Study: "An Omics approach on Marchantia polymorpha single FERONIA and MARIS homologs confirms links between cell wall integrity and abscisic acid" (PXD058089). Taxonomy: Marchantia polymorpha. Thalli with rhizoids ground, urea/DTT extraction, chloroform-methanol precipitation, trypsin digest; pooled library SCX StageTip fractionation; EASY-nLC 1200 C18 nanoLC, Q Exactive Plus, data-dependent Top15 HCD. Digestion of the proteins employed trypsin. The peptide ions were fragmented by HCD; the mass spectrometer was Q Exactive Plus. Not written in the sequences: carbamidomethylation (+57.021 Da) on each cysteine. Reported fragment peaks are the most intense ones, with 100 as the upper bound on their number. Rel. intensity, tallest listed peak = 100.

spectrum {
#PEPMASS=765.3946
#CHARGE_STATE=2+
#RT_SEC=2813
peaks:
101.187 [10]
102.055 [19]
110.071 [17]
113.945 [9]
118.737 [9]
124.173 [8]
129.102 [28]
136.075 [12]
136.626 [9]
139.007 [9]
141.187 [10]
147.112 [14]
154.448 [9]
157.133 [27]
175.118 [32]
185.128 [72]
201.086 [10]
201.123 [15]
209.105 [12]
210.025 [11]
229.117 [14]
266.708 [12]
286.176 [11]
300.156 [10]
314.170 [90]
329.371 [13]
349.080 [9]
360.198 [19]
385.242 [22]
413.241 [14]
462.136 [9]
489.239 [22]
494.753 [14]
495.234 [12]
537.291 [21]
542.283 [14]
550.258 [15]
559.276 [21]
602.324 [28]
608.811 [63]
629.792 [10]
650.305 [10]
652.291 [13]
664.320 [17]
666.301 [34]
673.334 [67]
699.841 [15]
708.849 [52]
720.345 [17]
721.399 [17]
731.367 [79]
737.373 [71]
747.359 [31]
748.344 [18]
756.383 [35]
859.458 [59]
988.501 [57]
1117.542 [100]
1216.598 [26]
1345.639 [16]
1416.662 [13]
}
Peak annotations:
ion	m/z
y9+	1117.542
b3+	314.170
y6+	731.367
b2+	185.128
y11++	673.334
y10++	608.811
y7+	859.458
y8+	988.501
y12++	708.849
p-H2O++	756.383
y1+	175.118
y5+	602.324
a2+	157.133
y10+	1216.598
y4+	489.239
a4+	385.242
y9++	559.276
y3+	360.198
imm. E	102.055
y11-H2O++	664.320
y11+	1345.639
y12-H2O++	699.841
int. EV-CO	201.123
y8++	494.753
int. EV	229.117
b5+	542.283
b4+	413.241
a3+	286.176
int. AEV	300.156
int. AE	201.086
Top candidate: LAEVEEKEIENAR [99%]
Modifications: none; Formula: C64H108N18O25; Error: +0.9 ppm; Share of listed intensity explained: 68%; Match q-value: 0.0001; Precursor neutral mass: 1528.775 Da; Order taken from the database: N11-A12